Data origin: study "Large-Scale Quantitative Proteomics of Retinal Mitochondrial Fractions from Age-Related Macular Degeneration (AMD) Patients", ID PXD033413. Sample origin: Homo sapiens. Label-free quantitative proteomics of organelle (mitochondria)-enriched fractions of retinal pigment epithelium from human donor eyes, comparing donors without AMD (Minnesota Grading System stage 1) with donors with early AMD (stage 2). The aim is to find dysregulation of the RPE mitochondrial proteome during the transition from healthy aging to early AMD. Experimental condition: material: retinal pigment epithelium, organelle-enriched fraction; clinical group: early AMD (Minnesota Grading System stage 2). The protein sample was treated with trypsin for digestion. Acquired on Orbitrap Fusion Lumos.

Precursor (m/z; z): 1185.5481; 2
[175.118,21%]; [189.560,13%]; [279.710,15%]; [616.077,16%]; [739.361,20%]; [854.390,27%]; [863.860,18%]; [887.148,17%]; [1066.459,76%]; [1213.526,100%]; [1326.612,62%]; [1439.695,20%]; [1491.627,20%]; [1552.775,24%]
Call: TSGNVEDDLIIFPDDC(cam)EFKR
Est. probability: 0.90
Elemental formula: C102H156N26O37S
Precursor error: -1.2 ppm
Matched intensity: 67%
Backbone bonds with an ion: 6 of 19
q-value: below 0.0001
Organism: Homo sapiens
Precursor neutral mass: 2369.082 Da
Order not shown by the fragments: T1-D8, P13-K19
Identified fragments: 175.118 = y1 | 1066.459 = y8 | 1213.526 = y9 | 1326.612 = y10 | 1439.695 = y11 | 1552.775 = y12